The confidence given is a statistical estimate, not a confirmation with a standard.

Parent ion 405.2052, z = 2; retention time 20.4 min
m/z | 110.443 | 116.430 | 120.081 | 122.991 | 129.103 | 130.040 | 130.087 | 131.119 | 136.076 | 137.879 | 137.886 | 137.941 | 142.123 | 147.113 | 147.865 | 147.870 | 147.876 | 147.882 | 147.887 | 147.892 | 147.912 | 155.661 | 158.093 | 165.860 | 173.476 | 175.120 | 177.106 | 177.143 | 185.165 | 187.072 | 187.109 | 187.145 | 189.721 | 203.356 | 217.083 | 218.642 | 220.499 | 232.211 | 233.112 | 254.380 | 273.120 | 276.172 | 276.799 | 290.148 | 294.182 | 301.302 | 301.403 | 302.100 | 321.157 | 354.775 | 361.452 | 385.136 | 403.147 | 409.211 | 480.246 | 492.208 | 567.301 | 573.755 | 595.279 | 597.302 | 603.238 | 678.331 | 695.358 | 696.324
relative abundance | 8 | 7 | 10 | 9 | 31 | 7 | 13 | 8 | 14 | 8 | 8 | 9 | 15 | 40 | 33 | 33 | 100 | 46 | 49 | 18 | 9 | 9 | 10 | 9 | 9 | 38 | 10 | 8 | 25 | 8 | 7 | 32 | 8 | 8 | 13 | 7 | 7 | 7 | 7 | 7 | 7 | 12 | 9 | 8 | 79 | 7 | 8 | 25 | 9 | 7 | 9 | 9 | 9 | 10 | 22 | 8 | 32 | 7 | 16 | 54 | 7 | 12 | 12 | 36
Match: ITDADFK (secure)
Matched intensity: 30%
Backbone bonds with an ion: 6 of 6
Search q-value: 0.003
Labelled peaks: 294.18 [y_2]; 147.11 [y_1]; 696.32 [y_6]; 187.15 [a_2]; 129.10 [y_1-H2O]; 302.10 [int. DAD]; 480.25 [y_4]; 595.28 [y_5]; 130.09 [y_1-NH3]; 276.17 [y_2-H2O]; 409.21 [y_3]; 120.08 [immonium F]; 403.15 [int. TDAD]

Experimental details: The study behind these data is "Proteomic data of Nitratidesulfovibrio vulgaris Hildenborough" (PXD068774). The specimen is from Nitratidesulfovibrio vulgaris str. Hildenborough. Protein digestion was performed with trypsin. Instrument and fragmentation method: Orbitrap Fusion, HCD.